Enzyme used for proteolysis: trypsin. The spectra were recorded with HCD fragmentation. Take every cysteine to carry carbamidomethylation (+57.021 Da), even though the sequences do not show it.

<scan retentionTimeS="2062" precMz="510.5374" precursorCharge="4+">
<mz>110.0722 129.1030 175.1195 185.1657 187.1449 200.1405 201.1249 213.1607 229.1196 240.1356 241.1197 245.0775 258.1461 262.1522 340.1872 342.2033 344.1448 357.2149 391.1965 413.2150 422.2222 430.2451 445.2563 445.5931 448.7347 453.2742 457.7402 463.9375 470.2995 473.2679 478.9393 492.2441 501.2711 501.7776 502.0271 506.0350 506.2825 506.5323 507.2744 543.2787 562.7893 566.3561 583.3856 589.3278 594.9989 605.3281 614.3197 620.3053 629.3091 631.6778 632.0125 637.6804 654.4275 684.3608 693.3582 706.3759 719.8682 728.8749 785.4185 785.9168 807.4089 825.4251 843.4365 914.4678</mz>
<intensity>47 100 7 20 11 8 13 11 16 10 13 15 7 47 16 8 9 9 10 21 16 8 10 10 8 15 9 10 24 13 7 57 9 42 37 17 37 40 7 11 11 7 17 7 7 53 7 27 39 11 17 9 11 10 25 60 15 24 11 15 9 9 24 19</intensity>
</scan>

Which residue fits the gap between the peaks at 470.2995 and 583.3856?
A difference of 113.0861 is observed; it matches leucine or isoleucine (L/I), residue mass 113.0841.

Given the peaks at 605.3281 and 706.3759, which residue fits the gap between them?
The spacing of 101.0478 matches threonine (T), whose residue mass is 101.0477.

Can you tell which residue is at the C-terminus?
It is arginine (R).

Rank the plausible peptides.
KEVIIAKDEVAHTLTESR [confident, 99%]

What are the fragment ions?
110.0722 = immonium H, 175.1195 = y1, 185.1657 = int VI-CO, 200.1405 = int AK, 201.1249 = int EV-CO, 213.1607 = int VI, 229.1196 = int EV, 240.1356 = b2-H2O, 241.1197 = b2-NH3, 245.0775 = int DE, 258.1461 = b2, 262.1522 = y2, 340.1872 = b3-NH3, 342.2033 = int EVI, 344.1448 = int DEV, 357.2149 = b3, 391.1965 = y3, 413.2150 = y7-H2O++, 422.2222 = y7++, 445.2563 = b12+++, 445.5931 = b12+++ isotope, 448.7347 = y8-H2O++, 453.2742 = b4-NH3, 457.7402 = y8++, 470.2995 = b4, 478.9393 = b13+++, 492.2441 = y4, 506.0350 = parent-H2O++++, 506.2825 = parent-NH3++++, 506.5323 = parent-NH3++++ isotope, 507.2744 = y9++, 562.7893 = y10-H2O++, 566.3561 = b5-NH3, 583.3856 = b5, 605.3281 = y5, 620.3053 = y11-H2O++, 629.3091 = y11++, 637.6804 = y17+++, 654.4275 = b6, 693.3582 = y12++, 706.3759 = y6, 719.8682 = y13-H2O++, 728.8749 = y13++, 785.4185 = y14++, 785.9168 = y14++ isotope, 825.4251 = y7-H2O, 843.4365 = y7, 914.4678 = y8